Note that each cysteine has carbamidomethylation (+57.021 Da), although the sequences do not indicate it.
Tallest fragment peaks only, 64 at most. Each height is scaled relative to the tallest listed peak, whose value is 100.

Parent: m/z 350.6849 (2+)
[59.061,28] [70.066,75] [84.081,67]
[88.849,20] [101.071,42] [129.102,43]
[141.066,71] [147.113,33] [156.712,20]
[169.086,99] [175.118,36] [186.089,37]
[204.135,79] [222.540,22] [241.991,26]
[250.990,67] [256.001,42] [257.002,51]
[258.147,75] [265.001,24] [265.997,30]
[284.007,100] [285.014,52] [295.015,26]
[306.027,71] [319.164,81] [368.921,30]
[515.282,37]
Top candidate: ANPVDGK (prob. 95%)
PTMs: none
Molecular formula: C29H49N9O11
Calculated monoisotopic mass: 699.3552 Da
Precursor error: +0.1 ppm
Intensity explained: 38%
Backbone bonds with an ion: 4 of 6
Protein's organism: Streptococcus pneumoniae
Measured neutral mass: 699.355 Da
Identified fragments:
70.066 imm. P
84.081 imm. K-NH3
129.102 y1-H2O
147.113 y1
186.089 b2
204.135 y2
258.147 y5 2+
319.164 y3
515.282 y5

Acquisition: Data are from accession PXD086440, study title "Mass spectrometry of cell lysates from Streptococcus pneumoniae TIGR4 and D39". The study covers Streptococcus pneumoniae TIGR4 and Streptococcus pneumoniae D39. Filtered lysates separated on Superdex 75 SEC; fractions 4-5 concentrated (10 kDa cutoff), run on 12% SDS-PAGE, Coomassie-stained bands excised and trypsin-digested; LC-MS/MS on Q Exactive HF. The peptides come from proteins digested with trypsin. MS/MS acquired on Q Exactive HF.